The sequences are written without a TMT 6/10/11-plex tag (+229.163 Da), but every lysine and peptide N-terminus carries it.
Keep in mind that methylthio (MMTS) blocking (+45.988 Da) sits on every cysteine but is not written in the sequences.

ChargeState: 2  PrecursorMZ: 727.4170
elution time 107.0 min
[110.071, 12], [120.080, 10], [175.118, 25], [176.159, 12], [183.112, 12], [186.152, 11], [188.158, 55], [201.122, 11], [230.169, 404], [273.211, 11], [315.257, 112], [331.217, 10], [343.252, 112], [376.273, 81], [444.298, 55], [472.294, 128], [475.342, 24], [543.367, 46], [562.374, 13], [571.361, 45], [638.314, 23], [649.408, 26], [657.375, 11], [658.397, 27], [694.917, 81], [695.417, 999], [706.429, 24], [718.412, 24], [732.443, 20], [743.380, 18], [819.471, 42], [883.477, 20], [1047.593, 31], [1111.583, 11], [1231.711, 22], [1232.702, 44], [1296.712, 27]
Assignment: IEVSM[Oxidation]SSVK
P(correct): 99%
Alternative assignments: nothing close
Formula: C57[13C]8H114N12[15N]2O20S
Monoisotopic mass: 1452.8264 Da
Precursor mass error: -4.8 ppm
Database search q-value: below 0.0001
Neutral mass: 1452.819 Da
Matched peaks:
cleaved tag 230.169
a1 315.257
b1 343.252
y1 376.273
a2 444.298
b2 472.294
y2 475.342
a3 543.367
y3 562.374
b3 571.361
y4 649.408
b4 658.397
parent-CH4SO++ 695.417
parent-H2O++ 718.412
y5-CH4SO 732.443
y6-CH4SO 819.471
y6 883.477
y8 1111.583

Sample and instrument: Species listed for the study: Mus musculus and Rattus norvegicus. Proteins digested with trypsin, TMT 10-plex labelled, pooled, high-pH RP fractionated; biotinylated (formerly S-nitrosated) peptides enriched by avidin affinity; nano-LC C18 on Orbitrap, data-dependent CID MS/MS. Peptides were produced with trypsin as the protease. The measurements were made on Q Exactive HF.